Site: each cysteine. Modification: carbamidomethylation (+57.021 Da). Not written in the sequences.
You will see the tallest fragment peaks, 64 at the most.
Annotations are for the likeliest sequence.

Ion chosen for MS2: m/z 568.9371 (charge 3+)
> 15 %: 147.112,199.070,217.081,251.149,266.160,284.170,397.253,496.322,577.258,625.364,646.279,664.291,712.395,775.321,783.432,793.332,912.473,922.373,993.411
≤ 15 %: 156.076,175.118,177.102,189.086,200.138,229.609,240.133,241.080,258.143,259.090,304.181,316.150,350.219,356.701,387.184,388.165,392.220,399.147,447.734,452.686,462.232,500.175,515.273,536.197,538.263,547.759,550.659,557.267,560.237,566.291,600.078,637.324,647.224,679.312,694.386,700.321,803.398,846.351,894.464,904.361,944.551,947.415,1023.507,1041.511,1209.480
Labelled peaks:
147.112 y1 +K
284.170 y2 +H
397.253 y3 +I
496.322 y4 +V
625.364 y5 +E
712.395 y6 +S
356.701 y6 2+
783.432 y7 +A
392.220 y7 2+
912.473 y8 +E
1041.511 y9 +E
258.143 b2 +KE
462.232 b4 +GF
577.258 b5 +N[Deamidated]
664.291 b6 +S
793.332 b7 +E
922.373 b8 +E
993.411 b9 +A
1209.480 b11 +SE
266.160 y2-H2O
304.181 y5-H2O 2+
694.386 y6-H2O
894.464 y8-H2O
447.734 y8-H2O 2+
1023.507 y9-H2O
240.133 b2-H2O
560.237 b5-NH3
646.279 b6-H2O
775.321 b7-H2O
388.165 b7-H2O 2+
904.361 b8-H2O
452.686 b8-H2O 2+
189.086 int. SE-CO
199.070 int. SE-H2O
217.081 int. SE
241.080 int. EE-H2O
251.149 int. IH
259.090 int. EE
316.150 int. SEV
350.219 int. VIH
387.184 int. ASEV
Candidate sequences:
* KEGFN[Deamidated]SEEASEVIHK (confidence 0.98)
Molecular formula: C73H113N19O28
Calculated mass: 1703.8002 Da
Share of listed intensity explained: 85%
Bonds covered: 12 of 14
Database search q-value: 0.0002
Taxon: Flavobacterium johnsoniae
Observed mass: 1703.789 Da
Stretches of unproven order: K1-E2, G3-F4

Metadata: The biological source of the sample is Flavobacterium johnsoniae UW101. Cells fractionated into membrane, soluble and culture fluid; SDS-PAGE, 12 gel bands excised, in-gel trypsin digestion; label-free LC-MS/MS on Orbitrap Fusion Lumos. Conditions of this sample: strain: UW101; material: soluble fraction; extract: SDS-PAGE gel bands, trypsin digest. Digestion protease: trypsin. Data acquired on Orbitrap Fusion Lumos.